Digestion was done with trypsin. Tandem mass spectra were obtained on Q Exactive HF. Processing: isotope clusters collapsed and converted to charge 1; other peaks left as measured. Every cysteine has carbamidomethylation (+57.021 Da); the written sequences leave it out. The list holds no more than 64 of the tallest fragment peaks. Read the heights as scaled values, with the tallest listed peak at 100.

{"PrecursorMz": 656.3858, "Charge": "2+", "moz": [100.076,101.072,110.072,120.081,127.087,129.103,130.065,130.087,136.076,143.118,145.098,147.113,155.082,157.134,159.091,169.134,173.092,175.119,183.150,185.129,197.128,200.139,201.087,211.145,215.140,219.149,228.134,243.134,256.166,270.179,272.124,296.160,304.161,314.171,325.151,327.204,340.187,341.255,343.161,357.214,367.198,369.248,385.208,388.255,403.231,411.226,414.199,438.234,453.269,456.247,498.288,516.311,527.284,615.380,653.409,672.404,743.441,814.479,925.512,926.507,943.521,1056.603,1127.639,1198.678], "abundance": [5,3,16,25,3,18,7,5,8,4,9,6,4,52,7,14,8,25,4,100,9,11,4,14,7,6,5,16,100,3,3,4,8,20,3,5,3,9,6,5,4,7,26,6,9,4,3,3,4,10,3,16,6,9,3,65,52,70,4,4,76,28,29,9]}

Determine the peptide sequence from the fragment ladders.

The precursor ion at m/z 656.3858 carries charge 2+, so its neutral mass is 1310.757 Da.

From the C-terminus, the y series, with water plus one proton (19.018) as its origin:
y1 175.119: +156.101 = R
y2 304.161: +129.042 = E
y3 403.231: +99.070 = V
y4 516.311: +113.080 = L/I
y5 615.380: +99.069 = V
y6 672.404: +57.024 = G
y7 743.441: +71.037 = A
y8 814.479: +71.038 = A
y9 943.521: +129.042 = E
y10 1056.603: +113.082 = L/I
y11 1127.639: +71.036 = A
y12 1198.678: +71.039 = A
Going from the last y ion to the whole peptide (MH+): 113.09 = L/I

b ions in order from the N-terminus, measured from a proton (1.007):
b2 185.129: +184.122 = a gap, perhaps A + L/I
b3 256.166: +71.037 = A
b4 369.248: +113.082 = L/I
b5 498.288: +129.040 = E

Sequence matched: IAALEAAGVIVER (theoretical mass 1310.756 Da). Note that the steps do not separate L from I.

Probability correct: 99%
Marked peaks: 185.129 = b2, 256.166 = b3, 943.521 = y9, 814.479 = y8, 672.404 = y6, 743.441 = y7, 157.134 = a2, 1127.639 = y11, 1056.603 = y10, 385.208 = int(AALE), 175.119 = y1, 314.171 = int(ALE), 516.311 = y4, 243.134 = int(LE), 1198.678 = y12, 403.231 = y3, 341.255 = a4, 615.380 = y5, 173.092 = int(EA-28), 304.161 = y2, 215.140 = int(LE-28), 369.248 = b4, 228.134 = int(AGV), 296.160 = int(ALE-18), 925.512 = y9-18, 201.087 = int(EA), 498.288 = b5, 272.124 = int(EAA), 270.179 = int(GVI)